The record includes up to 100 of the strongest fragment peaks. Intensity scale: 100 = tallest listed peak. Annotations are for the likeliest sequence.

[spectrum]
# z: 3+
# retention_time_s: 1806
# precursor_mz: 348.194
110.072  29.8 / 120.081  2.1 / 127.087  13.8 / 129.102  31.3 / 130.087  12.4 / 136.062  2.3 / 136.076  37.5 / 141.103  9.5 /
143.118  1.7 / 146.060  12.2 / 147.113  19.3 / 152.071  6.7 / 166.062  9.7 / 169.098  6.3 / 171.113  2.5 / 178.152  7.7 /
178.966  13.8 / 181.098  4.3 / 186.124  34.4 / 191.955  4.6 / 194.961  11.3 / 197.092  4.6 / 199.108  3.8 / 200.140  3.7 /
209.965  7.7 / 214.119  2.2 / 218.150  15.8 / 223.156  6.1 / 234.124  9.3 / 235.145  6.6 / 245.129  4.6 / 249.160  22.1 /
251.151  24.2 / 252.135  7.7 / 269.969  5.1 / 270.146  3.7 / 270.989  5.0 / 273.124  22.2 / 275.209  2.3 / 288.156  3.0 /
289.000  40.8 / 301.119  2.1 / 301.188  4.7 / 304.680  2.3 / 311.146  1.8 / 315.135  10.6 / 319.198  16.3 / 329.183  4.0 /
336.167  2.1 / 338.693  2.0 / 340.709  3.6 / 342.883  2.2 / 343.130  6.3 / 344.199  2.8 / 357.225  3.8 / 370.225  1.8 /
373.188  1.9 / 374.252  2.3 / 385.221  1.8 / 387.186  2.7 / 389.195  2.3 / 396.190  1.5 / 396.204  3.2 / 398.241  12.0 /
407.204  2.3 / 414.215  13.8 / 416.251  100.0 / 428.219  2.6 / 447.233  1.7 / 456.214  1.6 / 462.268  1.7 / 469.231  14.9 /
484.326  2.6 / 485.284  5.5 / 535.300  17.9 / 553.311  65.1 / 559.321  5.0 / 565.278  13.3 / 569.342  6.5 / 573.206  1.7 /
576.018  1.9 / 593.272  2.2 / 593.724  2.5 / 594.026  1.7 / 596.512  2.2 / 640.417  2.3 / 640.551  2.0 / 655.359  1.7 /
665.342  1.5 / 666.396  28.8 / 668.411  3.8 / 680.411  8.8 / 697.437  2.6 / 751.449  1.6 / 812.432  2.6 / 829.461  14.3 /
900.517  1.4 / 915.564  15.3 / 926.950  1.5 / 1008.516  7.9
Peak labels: 147.113 [y1 +K] | 218.150 [y2 +A] | 319.198 [y3 +T] | 416.251 [y4 +P] | 553.311 [y5 +H] | 666.396 [y6 +I] | 829.461 [y7 +Y] | 214.119 [b2 +NV] | 129.102 [y1-H2O] | 130.087 [y1-NH3] | 200.140 [y2-H2O] | 301.188 [y3-H2O] | 398.241 [y4-H2O] | 535.300 [y5-H2O] | 812.432 [y7-NH3] | 197.092 [b2-NH3] | 186.124 [a2] | 171.113 [internal-PT-CO] | 181.098 [internal-PT-H2O] | 199.108 [internal-PT] | 223.156 [internal-IH-CO] | 251.151 [internal-IH] | 252.135 [internal-PTA-H2O] | 270.146 [internal-PTA] | 336.167 [internal-HPT] | 407.204 [internal-HPTA] | 414.215 [internal-YIH] | 110.072 [imm H] | 136.076 [imm Y]
Putative peptide: NVYIHPTAK
Confidence: confident, 99%
Other possibilities: none close
Intensity explained: 56%
Organism: Homo sapiens
Stretches of unproven order: N1-V2

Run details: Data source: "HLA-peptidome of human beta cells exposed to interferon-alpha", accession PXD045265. The sample was taken from Homo sapiens. Experimental condition: strain: ECN90 beta-cell line; material: pancreatic beta cells; treatment: interferon-alpha; fraction: even HPLC fractions pool. The peptides were measured without protease digestion. MS used: Q Exactive HF.